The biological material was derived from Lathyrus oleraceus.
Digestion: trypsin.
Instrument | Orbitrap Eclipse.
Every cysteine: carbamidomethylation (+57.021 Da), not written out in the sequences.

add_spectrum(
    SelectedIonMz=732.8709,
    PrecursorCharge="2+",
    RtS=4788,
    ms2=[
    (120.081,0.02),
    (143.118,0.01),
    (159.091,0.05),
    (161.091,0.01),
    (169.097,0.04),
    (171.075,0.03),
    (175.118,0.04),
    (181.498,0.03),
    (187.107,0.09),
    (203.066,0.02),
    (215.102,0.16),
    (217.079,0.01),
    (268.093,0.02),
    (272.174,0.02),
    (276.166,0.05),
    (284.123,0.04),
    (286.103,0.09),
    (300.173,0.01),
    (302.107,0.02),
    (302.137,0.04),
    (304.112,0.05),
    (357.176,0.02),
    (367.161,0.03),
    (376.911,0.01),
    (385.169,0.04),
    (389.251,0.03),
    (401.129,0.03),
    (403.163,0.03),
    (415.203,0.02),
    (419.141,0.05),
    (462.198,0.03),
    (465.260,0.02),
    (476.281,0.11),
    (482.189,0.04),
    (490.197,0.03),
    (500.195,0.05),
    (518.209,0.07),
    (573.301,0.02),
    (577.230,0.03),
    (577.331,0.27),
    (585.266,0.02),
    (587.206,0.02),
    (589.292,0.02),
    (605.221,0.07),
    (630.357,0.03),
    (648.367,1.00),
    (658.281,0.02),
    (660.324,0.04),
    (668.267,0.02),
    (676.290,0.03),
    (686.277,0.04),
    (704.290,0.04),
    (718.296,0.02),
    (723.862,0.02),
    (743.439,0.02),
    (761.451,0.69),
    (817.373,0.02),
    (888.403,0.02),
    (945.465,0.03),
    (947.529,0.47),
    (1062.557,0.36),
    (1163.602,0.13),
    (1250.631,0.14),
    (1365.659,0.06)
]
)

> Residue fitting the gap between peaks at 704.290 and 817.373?
The distance between the peaks is 113.083, which fits the residue mass of leucine or isoleucine (L/I), 113.084.

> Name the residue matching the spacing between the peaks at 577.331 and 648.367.
The distance between the peaks is 71.036, which fits the residue mass of alanine (A), 71.037.

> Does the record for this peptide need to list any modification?
None to report.

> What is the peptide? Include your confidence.
VDSTDWIATSLTR
Match probability: 99%

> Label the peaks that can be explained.
  159.091 W immonium
  175.118 y1
  187.107 a2
  203.066 internal-DS
  215.102 b2
  272.174 internal-WI-CO
  276.166 y2
  284.123 b3-H2O
  286.103 internal-DST-H2O
  300.173 internal-WI
  302.137 b3
  304.112 internal-DST
  385.169 b4-H2O
  389.251 y3
  403.163 internal-TDW
  419.141 internal-DSTD
  465.260 y8-H2O(2+)
  476.281 y4
  500.195 b5-H2O
  518.209 b5
  573.301 y10-H2O(2+)
  577.331 y5
  630.357 y6-H2O
  648.367 y6
  676.290 a6
  686.277 b6-H2O
  704.290 b6
  723.862 p-H2O(2+)
  743.439 y7-H2O
  761.451 y7
  817.373 b7
  888.403 b8
  947.529 y8
  1062.557 y9
  1163.602 y10
  1250.631 y11
  1365.659 y12

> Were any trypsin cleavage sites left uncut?
There are none.

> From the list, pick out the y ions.
y1, y2, y3, y4, y5, y6, y7, y8, y9, y10, y11 and y12.